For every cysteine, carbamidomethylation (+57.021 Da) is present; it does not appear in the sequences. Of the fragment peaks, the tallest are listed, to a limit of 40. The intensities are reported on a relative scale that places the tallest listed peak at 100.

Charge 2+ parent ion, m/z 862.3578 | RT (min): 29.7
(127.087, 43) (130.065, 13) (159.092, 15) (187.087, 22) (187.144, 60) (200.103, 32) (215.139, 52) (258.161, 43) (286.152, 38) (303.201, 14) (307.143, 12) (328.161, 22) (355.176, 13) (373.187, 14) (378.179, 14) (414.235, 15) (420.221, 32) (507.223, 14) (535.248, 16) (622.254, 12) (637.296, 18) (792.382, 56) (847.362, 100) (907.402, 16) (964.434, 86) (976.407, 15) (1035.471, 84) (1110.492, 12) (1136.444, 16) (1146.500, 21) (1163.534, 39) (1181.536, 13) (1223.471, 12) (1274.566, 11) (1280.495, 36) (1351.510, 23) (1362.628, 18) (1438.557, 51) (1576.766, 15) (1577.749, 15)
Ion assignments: y2 +CK (307.143), y3 +A (378.179), y4 +E (507.223), y5 +D (622.254), y7 +PQ (847.362), y8 +E (976.407), y9 +C (1136.444), y10 +S (1223.471), y11 +G (1280.495), y12 +A (1351.510), y13 +S (1438.557), b2 +VW (286.152), b3 +S (373.187), b3-H2O (355.176), a2 (258.161), imm W (159.092)
Suggested sequence: VWSAGSCEPQDEACK, 99%
Mods: only the fixed ones
Chemical formula: C70H106N20O27S2
Calculated mass: 1722.6978 Da
Precursor mass error: +1.9 ppm
Cleavages seen: 11 of 14
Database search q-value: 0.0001
Protein match: Anaphase-promoting complex subunit 4 WD40 domain-containing protein (PANT1444_LOCUS3719, A0A7S0E4G5)
Position in protein: 285-299
Organism: Phaeocystis antarctica

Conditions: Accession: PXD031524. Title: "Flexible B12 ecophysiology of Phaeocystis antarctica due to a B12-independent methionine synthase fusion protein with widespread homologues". The sample is from Phaeocystis antarctica. Protease: trypsin. Source instrument: Q Exactive.